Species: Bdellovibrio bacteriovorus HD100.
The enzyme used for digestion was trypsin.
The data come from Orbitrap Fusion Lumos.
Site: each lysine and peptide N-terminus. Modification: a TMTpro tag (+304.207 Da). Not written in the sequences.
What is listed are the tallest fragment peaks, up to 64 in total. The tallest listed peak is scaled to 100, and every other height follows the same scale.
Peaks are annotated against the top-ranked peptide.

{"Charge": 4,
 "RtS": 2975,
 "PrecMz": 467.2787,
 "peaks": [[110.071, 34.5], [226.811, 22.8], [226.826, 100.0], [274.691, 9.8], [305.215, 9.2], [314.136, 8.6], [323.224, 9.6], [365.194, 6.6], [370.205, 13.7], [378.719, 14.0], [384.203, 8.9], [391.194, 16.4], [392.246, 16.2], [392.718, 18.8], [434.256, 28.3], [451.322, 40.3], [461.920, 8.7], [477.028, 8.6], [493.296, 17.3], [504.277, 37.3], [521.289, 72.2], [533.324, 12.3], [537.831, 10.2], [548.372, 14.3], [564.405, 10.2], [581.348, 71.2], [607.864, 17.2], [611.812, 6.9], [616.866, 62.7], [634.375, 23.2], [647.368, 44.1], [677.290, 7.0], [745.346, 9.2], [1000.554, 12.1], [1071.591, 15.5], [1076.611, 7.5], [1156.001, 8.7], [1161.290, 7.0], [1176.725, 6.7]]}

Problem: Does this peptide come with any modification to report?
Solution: No.

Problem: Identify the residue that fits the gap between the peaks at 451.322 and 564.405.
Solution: They sit 113.083 apart, and that matches leucine or isoleucine (L/I) (residue mass 113.084).

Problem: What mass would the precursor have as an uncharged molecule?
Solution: 1865.086 Da, obtained as 4 × (m/z − 1.00728).

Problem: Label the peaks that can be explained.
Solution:
- b2, 521.289
- y7^2, 581.348
- y8^2, 616.866
- y1, 451.322
- b3, 634.375
- a2, 493.296
- y8-H2O^2, 607.864
- b1, 392.246
- y2, 564.405
- y6^2, 537.831
- tag ion, 305.215

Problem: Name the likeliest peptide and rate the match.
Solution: {"SELASERPQIK": 0.99}

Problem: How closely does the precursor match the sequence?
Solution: The calculated m/z equals 467.2790; accordingly, the error equals -0.6 ppm.

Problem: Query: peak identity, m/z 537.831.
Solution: For m/z 537.831, the assignment is y6^2: the last 6 residues (ERPQIK), charge 2+.

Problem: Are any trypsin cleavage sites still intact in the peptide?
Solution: There are none.

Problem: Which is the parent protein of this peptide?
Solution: Tetratricopeptide repeat protein (Bd0831, Q6MPL8), residues 80 to 90.